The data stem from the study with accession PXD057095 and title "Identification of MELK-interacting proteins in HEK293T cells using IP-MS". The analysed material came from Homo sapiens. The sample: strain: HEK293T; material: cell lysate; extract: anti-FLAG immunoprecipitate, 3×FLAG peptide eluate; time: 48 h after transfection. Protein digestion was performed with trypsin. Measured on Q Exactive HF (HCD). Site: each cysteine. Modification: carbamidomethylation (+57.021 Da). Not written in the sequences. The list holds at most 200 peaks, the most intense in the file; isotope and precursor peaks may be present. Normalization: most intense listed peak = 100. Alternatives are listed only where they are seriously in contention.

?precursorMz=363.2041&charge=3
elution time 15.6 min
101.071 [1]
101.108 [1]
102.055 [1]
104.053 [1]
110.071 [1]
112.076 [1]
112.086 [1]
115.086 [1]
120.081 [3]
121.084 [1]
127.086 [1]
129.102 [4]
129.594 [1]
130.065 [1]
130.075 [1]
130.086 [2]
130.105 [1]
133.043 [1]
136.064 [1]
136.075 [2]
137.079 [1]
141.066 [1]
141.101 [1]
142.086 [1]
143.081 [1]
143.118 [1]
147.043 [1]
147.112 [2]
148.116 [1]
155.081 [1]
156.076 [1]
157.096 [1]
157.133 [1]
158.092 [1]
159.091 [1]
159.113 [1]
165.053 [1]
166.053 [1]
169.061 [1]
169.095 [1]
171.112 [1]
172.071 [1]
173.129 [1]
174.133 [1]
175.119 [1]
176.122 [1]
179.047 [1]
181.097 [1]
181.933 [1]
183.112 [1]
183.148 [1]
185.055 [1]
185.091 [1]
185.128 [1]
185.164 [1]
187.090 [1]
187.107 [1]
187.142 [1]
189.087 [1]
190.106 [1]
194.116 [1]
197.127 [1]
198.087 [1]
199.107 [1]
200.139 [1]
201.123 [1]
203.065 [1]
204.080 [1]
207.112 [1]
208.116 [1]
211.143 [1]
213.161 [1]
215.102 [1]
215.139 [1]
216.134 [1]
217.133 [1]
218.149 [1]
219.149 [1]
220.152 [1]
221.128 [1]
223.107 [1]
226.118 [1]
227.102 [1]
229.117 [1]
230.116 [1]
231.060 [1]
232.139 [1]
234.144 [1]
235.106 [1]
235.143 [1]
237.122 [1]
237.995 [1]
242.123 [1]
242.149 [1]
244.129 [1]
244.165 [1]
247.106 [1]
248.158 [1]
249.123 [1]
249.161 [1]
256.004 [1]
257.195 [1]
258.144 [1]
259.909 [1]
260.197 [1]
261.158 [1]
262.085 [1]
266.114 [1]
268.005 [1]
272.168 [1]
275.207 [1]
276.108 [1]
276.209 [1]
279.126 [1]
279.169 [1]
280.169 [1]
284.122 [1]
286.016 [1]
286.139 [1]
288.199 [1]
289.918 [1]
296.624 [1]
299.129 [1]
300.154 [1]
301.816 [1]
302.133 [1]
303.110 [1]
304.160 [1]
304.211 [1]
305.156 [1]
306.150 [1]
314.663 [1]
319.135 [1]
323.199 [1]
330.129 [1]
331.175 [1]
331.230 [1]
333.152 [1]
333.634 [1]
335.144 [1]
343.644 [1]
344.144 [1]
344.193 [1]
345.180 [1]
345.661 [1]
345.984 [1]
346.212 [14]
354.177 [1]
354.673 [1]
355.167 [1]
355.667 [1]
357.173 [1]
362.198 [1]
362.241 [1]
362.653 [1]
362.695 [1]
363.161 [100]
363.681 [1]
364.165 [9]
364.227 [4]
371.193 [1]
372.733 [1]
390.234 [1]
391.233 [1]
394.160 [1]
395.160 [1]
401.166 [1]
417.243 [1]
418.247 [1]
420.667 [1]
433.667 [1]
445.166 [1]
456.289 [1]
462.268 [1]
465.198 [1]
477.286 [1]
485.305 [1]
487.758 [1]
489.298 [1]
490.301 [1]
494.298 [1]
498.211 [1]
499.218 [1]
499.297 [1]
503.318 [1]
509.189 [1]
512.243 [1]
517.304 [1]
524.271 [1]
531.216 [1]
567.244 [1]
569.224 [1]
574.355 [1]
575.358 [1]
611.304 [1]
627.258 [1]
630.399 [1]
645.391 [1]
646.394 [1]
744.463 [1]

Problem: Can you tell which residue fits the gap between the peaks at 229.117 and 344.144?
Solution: Gap of 115.027 observed, consistent with residue mass 115.027 for aspartate (D).

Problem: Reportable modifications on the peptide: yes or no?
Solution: No, nothing to report.

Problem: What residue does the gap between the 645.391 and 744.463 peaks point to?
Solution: Subtraction gives 99.072, which matches the residue mass of valine (V) (99.068).

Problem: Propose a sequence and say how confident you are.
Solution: IDDVAALDKK
ID confidence: 99%

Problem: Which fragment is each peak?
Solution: 147.112 y1, 275.207 y2, 390.234 y3, 503.318 y4, 574.355 y5, 645.391 y6, 323.199 y6 2+, 744.463 y7, 372.733 y7 2+, 487.758 y9 2+, 229.117 b2, 344.144 b3, 129.102 y1-H2O, 130.086 y1-NH3, 257.195 y2-H2O, 129.594 y2-NH3 2+, 187.107 y3-NH3 2+, 485.305 y4-H2O, 279.169 y5-NH3 2+, 201.123 a2, 101.108 imm(K), 148.116 y1 isotope, 276.209 y2 isotope, 575.358 y5 isotope, 646.394 y6 isotope